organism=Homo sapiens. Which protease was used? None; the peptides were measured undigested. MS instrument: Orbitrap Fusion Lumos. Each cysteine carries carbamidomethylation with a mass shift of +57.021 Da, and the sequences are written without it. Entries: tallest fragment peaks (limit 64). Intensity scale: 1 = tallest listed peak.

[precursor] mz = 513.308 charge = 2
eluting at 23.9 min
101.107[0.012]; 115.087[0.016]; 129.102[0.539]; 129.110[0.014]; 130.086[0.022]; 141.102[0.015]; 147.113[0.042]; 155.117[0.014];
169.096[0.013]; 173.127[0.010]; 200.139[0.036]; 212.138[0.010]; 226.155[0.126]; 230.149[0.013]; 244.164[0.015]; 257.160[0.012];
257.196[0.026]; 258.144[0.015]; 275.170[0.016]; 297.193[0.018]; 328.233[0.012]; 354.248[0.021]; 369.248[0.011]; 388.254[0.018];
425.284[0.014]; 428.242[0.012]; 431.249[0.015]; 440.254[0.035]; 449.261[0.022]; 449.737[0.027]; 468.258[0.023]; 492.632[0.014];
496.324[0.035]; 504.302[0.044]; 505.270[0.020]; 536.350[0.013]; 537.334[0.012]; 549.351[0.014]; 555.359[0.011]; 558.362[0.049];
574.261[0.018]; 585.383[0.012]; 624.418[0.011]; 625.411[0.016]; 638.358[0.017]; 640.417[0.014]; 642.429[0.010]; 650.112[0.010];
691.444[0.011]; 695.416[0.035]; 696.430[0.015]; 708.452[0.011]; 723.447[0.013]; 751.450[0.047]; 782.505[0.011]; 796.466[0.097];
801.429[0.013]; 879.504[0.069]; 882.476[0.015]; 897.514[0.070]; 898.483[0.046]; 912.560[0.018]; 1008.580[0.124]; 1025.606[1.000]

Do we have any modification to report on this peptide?
No, nothing to report.

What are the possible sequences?
KTTHGILQK
Certainty: 99%

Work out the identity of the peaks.
101.107 is a1, 129.102 is y1-H2O, 130.086 is y1-NH3, 147.113 is y1, 212.138 is b2-H2O, 230.149 is b2, 257.160 is y2-H2O, 258.144 is y2-NH3, 275.170 is y2, 388.254 is y3, 431.249 is b8-H2O(2+), 440.254 is b8(2+), 449.261 is y8(2+), 468.258 is b4, 504.302 is parent-H2O(2+), 558.362 is y5, 638.358 is b6, 695.416 is y6, 723.447 is a7, 751.450 is b7, 796.466 is y7, 879.504 is b8, 897.514 is y8, 1025.606 is parent